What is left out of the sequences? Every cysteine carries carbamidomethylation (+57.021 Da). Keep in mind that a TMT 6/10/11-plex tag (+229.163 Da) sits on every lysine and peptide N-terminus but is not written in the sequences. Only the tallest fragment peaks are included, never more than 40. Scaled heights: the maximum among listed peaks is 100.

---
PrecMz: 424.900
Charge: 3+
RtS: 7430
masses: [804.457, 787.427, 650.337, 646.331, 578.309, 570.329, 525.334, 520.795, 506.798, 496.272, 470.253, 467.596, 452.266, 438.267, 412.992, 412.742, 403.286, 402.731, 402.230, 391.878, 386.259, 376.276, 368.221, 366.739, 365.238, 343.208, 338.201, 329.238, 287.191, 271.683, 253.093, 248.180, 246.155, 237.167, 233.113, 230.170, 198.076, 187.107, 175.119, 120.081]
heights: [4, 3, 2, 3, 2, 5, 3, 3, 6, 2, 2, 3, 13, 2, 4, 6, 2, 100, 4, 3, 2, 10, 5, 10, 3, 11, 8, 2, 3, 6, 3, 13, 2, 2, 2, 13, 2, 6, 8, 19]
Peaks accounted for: 233.113 [y2 +DV], 287.191 [b1 +G], 386.259 [b2 +V], 271.683 [b3++ +R], 804.457 [b5 +FD], 402.731 [b5++], 452.266 [b6++ +V], 520.795 [b7++ +H], 578.309 [b8++ +D], 525.334 [b3-NH3], 787.427 [b5-NH3], 253.093 [internal HD], 120.081 [F immonium], 230.170 [tag ion]
Assignment: GVRFDVHDV (99%)
Modified residues: only the fixed ones | Chemical formula: C54[13C]4H90N15[15N]O16 | Intensity explained: 58% | Bonds covered: 7 of 8 | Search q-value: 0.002 | Protein: Elongation factor 2 (EEF2, P13639) | Location: 699-707 | Species: Homo sapiens | Neutral mass: 1271.678 Da | Residues the ladder does not order: F4-D5

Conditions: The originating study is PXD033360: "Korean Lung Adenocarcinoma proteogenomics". The sample analysed here came from Homo sapiens. The sample: material: lung tissue; clinical group: never-smoker lung adenocarcinoma without EGFR or ALK alteration; extract: tryptic peptides, high-pH reversed-phase fraction, global proteome; fraction: 12. Proteolysis was carried out with trypsin. Acquisition: HCD on Q Exactive.